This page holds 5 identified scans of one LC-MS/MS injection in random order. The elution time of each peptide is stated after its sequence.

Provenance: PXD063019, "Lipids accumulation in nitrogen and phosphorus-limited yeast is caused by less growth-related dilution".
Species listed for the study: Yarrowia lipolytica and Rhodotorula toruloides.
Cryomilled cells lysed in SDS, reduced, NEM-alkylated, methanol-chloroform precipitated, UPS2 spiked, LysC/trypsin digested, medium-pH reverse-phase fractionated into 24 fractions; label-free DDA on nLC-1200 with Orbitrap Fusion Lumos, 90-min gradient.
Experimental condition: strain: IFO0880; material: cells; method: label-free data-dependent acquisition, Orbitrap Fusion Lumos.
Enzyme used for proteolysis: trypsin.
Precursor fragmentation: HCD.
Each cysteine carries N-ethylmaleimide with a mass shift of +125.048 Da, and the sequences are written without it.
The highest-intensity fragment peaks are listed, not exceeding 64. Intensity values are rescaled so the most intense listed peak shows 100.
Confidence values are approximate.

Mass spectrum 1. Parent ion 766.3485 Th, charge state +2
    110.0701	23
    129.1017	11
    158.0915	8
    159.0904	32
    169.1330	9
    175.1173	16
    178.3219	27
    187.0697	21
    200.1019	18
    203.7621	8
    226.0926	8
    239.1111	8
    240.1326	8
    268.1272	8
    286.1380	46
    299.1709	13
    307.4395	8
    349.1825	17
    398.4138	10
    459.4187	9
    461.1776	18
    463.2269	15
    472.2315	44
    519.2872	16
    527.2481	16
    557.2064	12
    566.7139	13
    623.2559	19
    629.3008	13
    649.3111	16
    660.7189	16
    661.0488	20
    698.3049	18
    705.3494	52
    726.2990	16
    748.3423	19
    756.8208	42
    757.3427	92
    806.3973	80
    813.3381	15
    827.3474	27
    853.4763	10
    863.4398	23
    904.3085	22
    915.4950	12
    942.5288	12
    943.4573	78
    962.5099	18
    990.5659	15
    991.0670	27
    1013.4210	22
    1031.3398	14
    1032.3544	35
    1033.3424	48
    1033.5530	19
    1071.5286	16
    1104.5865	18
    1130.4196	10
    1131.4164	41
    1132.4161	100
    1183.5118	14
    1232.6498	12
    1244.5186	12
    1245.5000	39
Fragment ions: y1 (175.1173); y3 (349.1825); y5 (519.2872); y7 (705.3494); y8 (806.3973); y9 (943.4573); y9 2+ (472.2315); y11 2+ (629.3008); b3 (461.1776); b5 (726.2990); b6 (827.3474); b10 (1183.5118); y1-NH3 (158.0915); y9-H2O 2+ (463.2269); a5 (698.3049); parent-H2O 2+ (757.3427); internal-GE (187.0697); internal-HT (239.1111); imm. H (110.0701); imm. W (159.0904)
Candidates:
1. (pyro)-QYWQHTGEGISSR | 0.99
Recorded at 44.4 min

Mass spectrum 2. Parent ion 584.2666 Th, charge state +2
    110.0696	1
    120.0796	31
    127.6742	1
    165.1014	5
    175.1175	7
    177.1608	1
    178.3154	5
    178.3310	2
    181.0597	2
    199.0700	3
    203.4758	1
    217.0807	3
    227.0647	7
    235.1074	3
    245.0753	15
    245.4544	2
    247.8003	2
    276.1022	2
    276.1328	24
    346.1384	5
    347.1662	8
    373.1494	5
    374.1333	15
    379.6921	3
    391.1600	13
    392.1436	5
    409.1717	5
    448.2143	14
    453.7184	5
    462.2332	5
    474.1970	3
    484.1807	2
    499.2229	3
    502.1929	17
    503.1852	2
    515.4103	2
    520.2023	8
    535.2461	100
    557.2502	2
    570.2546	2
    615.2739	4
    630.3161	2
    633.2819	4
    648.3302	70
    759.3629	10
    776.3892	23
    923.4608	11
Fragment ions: y1 (175.1175); y3 (347.1662); y4 (448.2143); y5 (535.2461); y6 (648.3302); y7 (776.3892); y8 (923.4608); y8 2+ (462.2332); b2 (245.0753); b3 (392.1436); b4 (520.2023); b5 (633.2819); y6-H2O (630.3161); y7-NH3 (759.3629); y7-H2O 2+ (379.6921); y8-NH3 2+ (453.7184); b2-H2O (227.0647); b3-H2O (374.1333); b4-H2O (502.1929); b5-H2O (615.2739); a2 (217.0807); internal-FQ (276.1328); internal-DFQ (391.1600); imm. F (120.0796)
Candidates:
1. EDFQISTGDR | 0.99
Recorded at 39.4 min

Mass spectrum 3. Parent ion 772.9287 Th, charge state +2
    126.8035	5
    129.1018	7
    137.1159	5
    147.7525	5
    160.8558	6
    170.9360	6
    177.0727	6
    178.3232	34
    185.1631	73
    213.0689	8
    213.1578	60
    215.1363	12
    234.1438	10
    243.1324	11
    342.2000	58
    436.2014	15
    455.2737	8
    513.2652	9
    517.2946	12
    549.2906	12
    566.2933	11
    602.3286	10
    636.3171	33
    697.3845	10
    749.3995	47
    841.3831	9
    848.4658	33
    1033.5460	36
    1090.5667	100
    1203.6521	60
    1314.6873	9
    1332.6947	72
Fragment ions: y2 (234.1438); y4 (436.2014); y6 (636.3171); y7 (749.3995); y8 (848.4658); y10 (1033.5460); y11 (1090.5667); y12 (1203.6521); y12 2+ (602.3286); y13 (1332.6947); b2 (213.1578); b3 (342.2000); b7 (697.3845); y1-H2O (129.1018); y13-H2O (1314.6873); a2 (185.1631); internal-IE-CO (215.1363); internal-IE (243.1324)
Candidates:
1. VIELGGQVLSLSDSK | 0.99
Recorded at 72.0 min

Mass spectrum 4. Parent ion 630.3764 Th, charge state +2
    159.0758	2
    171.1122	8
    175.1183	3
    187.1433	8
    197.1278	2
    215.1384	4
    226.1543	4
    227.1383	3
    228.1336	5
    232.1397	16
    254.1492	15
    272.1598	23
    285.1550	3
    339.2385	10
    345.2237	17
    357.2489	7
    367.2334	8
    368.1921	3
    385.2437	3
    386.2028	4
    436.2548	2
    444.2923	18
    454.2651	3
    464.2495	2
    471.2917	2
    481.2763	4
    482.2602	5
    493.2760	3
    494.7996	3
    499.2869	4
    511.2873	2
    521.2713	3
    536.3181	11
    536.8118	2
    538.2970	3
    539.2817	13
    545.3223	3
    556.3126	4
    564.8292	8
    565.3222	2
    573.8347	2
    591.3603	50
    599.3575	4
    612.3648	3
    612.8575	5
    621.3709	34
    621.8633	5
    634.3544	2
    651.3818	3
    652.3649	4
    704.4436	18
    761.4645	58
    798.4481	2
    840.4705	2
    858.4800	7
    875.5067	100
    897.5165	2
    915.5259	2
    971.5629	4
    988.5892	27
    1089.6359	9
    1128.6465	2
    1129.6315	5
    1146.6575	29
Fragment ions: y1 (175.1183); y2 (232.1397); y3 (345.2237); y4 (444.2923); y5 (591.3603); y6 (704.4436); y7 (761.4645); y8 (875.5067); y9 (988.5892); y9 2+ (494.7996); y10 (1089.6359); y10 2+ (545.3223); y11 (1146.6575); y11 2+ (573.8347); b2 (171.1122); b3 (272.1598); b4 (385.2437); b5 (499.2869); b6 (556.3126); b9 (915.5259); y8-NH3 (858.4800); y9-NH3 (971.5629); y10-H2O 2+ (536.3181); y10-NH3 2+ (536.8118); y11-H2O (1128.6465); y11-NH3 (1129.6315); y11-H2O 2+ (564.8292); y11-NH3 2+ (565.3222); b3-H2O (254.1492); b4-H2O (367.2334); b5-H2O (481.2763); b5-NH3 (482.2602); b6-H2O (538.2970); b6-NH3 (539.2817); b7-H2O (651.3818); b7-NH3 (652.3649); b8-H2O (798.4481); b9-H2O (897.5165); a4 (357.2489); a5 (471.2917); parent-H2O 2+ (621.3709); parent-NH3 2+ (621.8633); internal-GT (159.0758); internal-TL-CO (187.1433); internal-TL-H2O (197.1278); internal-TL (215.1384); internal-LN (228.1336); internal-LNG (285.1550); internal-GTLN (386.2028)
Candidates:
1. IGTLNGLFVLGR | 0.99
Recorded at 83.0 min

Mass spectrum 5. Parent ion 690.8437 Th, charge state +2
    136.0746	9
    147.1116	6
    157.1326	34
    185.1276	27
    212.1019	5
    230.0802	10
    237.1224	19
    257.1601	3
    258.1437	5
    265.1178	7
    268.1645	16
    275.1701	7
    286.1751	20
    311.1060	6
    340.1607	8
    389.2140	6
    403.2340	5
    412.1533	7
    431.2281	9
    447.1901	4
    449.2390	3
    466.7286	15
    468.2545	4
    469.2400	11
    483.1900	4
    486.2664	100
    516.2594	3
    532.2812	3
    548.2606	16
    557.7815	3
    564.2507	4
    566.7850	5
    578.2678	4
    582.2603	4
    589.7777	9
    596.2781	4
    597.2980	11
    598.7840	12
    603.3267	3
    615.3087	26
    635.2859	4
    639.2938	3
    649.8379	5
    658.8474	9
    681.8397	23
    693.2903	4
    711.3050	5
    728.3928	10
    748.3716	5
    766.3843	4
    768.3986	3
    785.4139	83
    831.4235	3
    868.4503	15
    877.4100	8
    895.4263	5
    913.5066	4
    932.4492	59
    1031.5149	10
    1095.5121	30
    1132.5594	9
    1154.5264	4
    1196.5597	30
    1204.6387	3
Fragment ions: y1 (147.1116); y2 (275.1701); y3 (389.2140); y4 (486.2664); y5 (615.3087); y6 (728.3928); y7 (785.4139); y8 (932.4492); y8 2+ (466.7286); y9 (1095.5121); y9 2+ (548.2606); y10 (1196.5597); y10 2+ (598.7840); b2 (185.1276); b3 (286.1751); b4 (449.2390); b5 (596.2781); b7 (766.3843); b8 (895.4263); y2-H2O (257.1601); y2-NH3 (258.1437); y4-H2O (468.2545); y4-NH3 (469.2400); y5-H2O (597.2980); y8-CH4SO (868.4503); y9-CH4SO (1031.5149); y9-CH4SO 2+ (516.2594); y10-CH4SO (1132.5594); y10-CH4SO 2+ (566.7850); y10-H2O 2+ (589.7777); b3-H2O (268.1645); b4-H2O (431.2281); b5-H2O (578.2678); b6-H2O (635.2859); b7-H2O (748.3716); b8-CH4SO (831.4235); b8-H2O (877.4100); a2 (157.1326); parent-CH4SO 2+ (658.8474); parent-H2O 2+ (681.8397); internal-PN (212.1019); internal-TY-CO (237.1224); internal-TY (265.1178); internal-YM(ox) (311.1060); internal-PNQ (340.1607); internal-TYM(ox) (412.1533); internal-M(ox)GLE (447.1901); imm. Y (136.0746)
Candidates:
1. ALTYM(ox)GLEPNQK | 0.99
Recorded at 43.8 min